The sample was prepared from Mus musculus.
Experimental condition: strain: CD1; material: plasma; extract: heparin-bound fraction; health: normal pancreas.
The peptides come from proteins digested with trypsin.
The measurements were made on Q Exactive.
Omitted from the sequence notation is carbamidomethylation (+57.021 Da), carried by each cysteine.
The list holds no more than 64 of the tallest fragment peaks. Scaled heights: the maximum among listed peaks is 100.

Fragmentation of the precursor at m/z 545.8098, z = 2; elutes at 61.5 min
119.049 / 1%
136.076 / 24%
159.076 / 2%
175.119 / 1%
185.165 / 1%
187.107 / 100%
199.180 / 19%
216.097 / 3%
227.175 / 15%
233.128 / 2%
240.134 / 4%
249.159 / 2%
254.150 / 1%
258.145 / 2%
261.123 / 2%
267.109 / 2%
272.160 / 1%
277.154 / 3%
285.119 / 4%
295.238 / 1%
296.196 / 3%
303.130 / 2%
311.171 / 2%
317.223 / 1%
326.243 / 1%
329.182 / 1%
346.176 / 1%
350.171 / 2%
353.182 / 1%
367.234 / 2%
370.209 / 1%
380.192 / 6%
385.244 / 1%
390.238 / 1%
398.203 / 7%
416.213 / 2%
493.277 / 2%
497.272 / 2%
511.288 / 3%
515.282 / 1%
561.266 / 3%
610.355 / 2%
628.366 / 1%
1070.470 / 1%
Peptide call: LLVSAGSLYPA (confident, 98%)
Calculated mass: 1089.6070 Da
Precursor mass error: -1.8 ppm
Intensity explained: 77%
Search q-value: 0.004
Peptide ends: one end was not made by the enzyme
Ions assigned:
mz,ion
136.08,immonium Y
159.08,internal-SA
187.11,y2
199.18,a2
216.10,internal-SAG
227.18,b2
233.13,internal-YP-CO
240.13,internal-VSA-H2O
249.16,internal-LY-CO
258.15,internal-VSA
261.12,internal-YP
277.15,internal-LY
303.13,internal-SAGS
326.24,b3
329.18,internal-AGSL
350.17,y3
610.36,b7-H2O
628.37,b7